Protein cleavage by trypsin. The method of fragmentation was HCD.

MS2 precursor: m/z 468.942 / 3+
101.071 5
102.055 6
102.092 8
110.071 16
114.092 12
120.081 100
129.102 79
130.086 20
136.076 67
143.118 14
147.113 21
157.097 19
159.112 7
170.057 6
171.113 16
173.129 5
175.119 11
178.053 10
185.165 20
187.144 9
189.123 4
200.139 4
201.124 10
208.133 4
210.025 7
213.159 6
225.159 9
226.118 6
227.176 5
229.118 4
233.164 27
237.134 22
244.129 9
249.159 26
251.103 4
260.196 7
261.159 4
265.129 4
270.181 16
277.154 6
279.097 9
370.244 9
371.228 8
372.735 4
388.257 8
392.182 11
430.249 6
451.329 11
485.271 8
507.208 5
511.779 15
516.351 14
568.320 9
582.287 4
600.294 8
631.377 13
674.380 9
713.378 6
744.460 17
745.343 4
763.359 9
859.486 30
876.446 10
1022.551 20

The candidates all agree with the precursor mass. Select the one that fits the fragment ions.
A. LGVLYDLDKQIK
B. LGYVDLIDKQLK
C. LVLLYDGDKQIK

The peptide is LGVLYDLDKQIK (A). Matched ions (b and y): 14 for A, 8 for B and 6 for C.

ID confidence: 99%
Fragment ions: 101.07 is immonium Q; 129.10 is y1-H2O; 130.09 is y1-NH3; 136.08 is immonium Y; 143.12 is a2; 147.11 is y1; 171.11 is b2; 260.20 is y2; 270.18 is b3; 370.24 is y3-H2O; 371.23 is y3-NH3; 372.74 is y6^2; 388.26 is y3; 392.18 is int(LYD); 430.25 is y7^2; 485.27 is int(LDKQ); 507.21 is int(YDLD); 511.78 is y8^2; 516.35 is y4; 568.32 is y9^2; 631.38 is y5; 744.46 is y6; 859.49 is y7; 1022.55 is y8